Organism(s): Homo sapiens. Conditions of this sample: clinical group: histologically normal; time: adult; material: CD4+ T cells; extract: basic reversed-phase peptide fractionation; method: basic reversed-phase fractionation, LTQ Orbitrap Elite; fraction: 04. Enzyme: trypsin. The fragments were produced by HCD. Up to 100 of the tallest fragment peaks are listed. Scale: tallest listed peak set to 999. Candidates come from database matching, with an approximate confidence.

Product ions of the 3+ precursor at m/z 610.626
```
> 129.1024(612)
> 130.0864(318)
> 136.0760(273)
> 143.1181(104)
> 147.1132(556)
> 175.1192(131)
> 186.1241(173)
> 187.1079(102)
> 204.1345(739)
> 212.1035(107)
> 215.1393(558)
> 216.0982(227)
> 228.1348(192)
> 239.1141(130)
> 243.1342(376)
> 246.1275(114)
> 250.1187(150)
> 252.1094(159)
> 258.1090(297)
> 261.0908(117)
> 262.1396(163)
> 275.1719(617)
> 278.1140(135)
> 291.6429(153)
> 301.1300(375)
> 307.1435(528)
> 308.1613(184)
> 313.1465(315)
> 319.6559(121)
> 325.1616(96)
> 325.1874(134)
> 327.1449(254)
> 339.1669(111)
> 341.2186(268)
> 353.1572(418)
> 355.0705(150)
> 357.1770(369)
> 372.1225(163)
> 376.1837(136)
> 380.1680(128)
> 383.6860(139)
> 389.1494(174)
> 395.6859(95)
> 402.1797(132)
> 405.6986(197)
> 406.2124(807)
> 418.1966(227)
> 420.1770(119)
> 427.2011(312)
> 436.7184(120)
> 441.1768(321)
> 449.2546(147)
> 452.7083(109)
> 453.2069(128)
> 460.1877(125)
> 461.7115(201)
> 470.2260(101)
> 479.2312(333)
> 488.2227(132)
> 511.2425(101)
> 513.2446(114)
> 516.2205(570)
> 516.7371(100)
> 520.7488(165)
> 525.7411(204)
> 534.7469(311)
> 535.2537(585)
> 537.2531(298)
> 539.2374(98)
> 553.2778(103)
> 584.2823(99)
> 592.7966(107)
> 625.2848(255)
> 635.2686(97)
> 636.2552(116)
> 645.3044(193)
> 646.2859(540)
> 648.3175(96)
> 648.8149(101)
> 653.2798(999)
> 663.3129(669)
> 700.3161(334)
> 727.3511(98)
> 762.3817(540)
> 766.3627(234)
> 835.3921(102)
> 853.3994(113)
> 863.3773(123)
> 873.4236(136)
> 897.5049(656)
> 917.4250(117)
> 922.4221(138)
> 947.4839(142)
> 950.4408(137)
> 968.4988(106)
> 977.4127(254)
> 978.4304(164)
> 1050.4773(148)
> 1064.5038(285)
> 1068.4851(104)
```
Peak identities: 147.11 y1 +K; 204.13 y2 +G; 275.17 y3 +A; 406.21 y4 +M; 535.25 y5 +E; 663.31 y6 +Q; 762.38 y7 +V; 1064.50 y10 +SSQ; 216.10 b2 +(carb)-AT; 353.16 b3 +H; 516.22 b4 +Y; 653.28 b5 +H; 327.14 b5²⁺; 766.36 b6 +L; 383.69 b6²⁺; 853.40 b7 +S; 427.20 b7²⁺; 1068.49 b9 +SQ; 534.75 b9²⁺; 584.28 b10²⁺ +V; 129.10 y1-H2O; 130.09 y1-NH3; 186.12 y2-H2O; 187.11 y2-NH3; 645.30 y6-H2O; 646.29 y6-NH3; 436.72 y8-H2O²⁺; 635.27 b5-H2O; 835.39 b7-H2O; 418.20 b7-H2O²⁺; 922.42 b8-H2O; 461.71 b8-H2O²⁺; 1050.48 b9-H2O; 525.74 b9-H2O²⁺; 325.16 a3; 488.22 a4; 625.28 a5; 228.13 internal QV; 239.11 internal TH; 258.11 internal QE; 261.09 internal EM; 301.13 internal HY; 339.17 internal VQE-H2O; 357.18 internal VQE; 389.15 internal QEM; 402.18 internal THY; 460.19 internal QEMA; 539.24 internal THYH; 136.08 imm Y
Best hit: (carb)-ATHYHLSSQVQEMAGK
Confidence: 0.99
Molecular formula: C77H120N24O26S | Calculated mass: 1828.8526 Da | Matched intensity: 61% | Protein's organism: Homo sapiens | Precursor neutral mass: 1828.856 Da | Stretches of unproven order: A1-T2, S8-Q9